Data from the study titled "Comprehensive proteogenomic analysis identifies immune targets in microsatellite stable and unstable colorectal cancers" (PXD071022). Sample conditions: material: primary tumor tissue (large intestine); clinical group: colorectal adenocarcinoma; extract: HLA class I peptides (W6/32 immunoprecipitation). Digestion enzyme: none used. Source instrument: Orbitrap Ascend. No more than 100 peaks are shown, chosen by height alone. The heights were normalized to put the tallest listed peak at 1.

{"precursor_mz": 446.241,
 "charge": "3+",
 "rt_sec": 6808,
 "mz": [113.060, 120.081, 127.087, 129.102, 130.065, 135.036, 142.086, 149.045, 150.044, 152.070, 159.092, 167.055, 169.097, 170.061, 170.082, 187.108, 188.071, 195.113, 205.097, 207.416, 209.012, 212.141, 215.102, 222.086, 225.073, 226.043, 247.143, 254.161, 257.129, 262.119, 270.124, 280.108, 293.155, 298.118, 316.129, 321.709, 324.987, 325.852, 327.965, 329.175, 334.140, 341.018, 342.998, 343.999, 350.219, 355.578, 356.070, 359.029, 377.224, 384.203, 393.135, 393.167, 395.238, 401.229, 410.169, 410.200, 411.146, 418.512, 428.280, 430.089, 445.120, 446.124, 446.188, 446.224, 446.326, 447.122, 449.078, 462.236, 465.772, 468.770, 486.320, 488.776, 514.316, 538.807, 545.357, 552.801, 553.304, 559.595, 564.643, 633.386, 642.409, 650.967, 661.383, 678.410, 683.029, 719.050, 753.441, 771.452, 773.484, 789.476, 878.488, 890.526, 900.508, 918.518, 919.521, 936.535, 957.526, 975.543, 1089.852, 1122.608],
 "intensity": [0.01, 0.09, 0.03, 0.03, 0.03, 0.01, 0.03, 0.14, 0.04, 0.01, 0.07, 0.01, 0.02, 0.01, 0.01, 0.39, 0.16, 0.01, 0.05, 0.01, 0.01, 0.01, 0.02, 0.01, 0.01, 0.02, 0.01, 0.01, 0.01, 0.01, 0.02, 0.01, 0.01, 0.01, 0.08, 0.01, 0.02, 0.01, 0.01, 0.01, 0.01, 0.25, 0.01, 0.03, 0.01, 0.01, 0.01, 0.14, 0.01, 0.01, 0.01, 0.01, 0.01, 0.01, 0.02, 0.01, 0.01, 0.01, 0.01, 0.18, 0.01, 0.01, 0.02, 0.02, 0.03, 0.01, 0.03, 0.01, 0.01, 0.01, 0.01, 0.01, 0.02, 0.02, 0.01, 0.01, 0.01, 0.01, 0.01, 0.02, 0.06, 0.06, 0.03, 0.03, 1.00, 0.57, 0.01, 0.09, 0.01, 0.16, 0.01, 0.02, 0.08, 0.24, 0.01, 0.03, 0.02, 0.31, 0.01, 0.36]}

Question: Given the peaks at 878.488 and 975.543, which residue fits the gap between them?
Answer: Between the peaks lies a gap of 97.055, matching proline (P), for which the residue mass is 97.053.

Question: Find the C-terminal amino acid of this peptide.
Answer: Tryptophan, written W.

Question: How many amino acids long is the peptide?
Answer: 10 amino acid residues.

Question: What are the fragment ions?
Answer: 120.081 = imm(F), 159.092 = imm(W), 187.108 = a2+, 205.097 = y1+, 215.102 = b2+, 316.129 = y2-H2O+, 325.852 = y7+++, 334.140 = y2+, 401.229 = FPR internal, 462.236 = y3+, 514.316 = FPRL internal, 545.357 = RLFK internal, 552.801 = y8-H2O++, 642.409 = PRLFK internal, 771.452 = PRLFKE internal, 878.488 = y6+, 957.526 = y7-H2O+, 975.543 = y7+, 1122.608 = y8+

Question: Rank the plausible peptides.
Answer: DVFPRLFKEW
Est. probability: 99%